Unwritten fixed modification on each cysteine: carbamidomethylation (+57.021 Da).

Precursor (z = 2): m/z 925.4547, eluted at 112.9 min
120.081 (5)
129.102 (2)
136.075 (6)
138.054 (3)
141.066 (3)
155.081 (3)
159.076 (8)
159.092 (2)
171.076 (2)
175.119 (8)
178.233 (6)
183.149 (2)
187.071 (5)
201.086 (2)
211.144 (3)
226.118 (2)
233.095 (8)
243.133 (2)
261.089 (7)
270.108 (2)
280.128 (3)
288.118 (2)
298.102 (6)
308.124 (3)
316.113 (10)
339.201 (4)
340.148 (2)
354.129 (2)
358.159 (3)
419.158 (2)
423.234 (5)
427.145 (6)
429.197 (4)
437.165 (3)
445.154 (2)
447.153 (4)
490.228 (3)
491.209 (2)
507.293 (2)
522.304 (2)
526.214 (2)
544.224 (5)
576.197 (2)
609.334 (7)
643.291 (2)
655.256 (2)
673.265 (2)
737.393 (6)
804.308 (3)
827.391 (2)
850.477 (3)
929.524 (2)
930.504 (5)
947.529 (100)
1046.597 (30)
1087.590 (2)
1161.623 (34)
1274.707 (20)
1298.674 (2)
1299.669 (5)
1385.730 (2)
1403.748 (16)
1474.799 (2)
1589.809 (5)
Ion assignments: 175.12 -> y1, 423.23 -> y3, 522.30 -> y4, 609.33 -> y5, 737.39 -> y6, 850.48 -> y7, 947.53 -> y8, 1046.60 -> y9, 1161.62 -> y10, 1274.71 -> y11, 1403.75 -> y12, 1474.80 -> y13, 1589.81 -> y14, 261.09 -> b2, 447.15 -> b4, 576.20 -> b5, 804.31 -> b7, 929.52 -> y8-H2O, 930.50 -> y8-NH3, 1385.73 -> y12-H2O, 233.10 -> a2, 419.16 -> a4, 159.08 -> N[Deamidated]A-CO internal, 183.15 -> PI-CO internal, 187.07 -> N[Deamidated]A internal, 201.09 -> AE internal, 211.14 -> PI internal, 243.13 -> EL internal, 298.10 -> EN[Deamidated]A-H2O internal, 316.11 -> EN[Deamidated]A internal, 339.20 -> PIQ internal, 340.15 -> ELD-H2O internal, 358.16 -> ELD internal, 429.20 -> N[Deamidated]AEL internal, 445.15 -> EN[Deamidated]AE internal, 120.08 -> imm F
Peptide call: MEN[Deamidated]AELDVPIQSVFTR
Reliability: 98%
Runners-up: none
Monoisotopic mass: 1848.8928 Da
Error: +1.1 ppm
Bonds covered: 13 of 15
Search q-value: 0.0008
Protein: Thrombospondin-1 (THBS1, P07996)
Residues: 174-189
Measured neutral mass: 1848.895 Da
Order not shown by the fragments: M1-E2, F14-T15

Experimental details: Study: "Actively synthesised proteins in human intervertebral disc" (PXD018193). Sample species: Homo sapiens. Sample details: material: annulus fibrosus; treatment: ex vivo explant culture with heavy arginine and lysine in hypoxia (1% oxygen); time: 7 days; medium: arginine- and lysine-free alpha-MEM with 10% dialysed FBS, Arg6 and Lys4. The protein sample was treated with trypsin for digestion. Instrument: Orbitrap Fusion Lumos; fragmentation: HCD.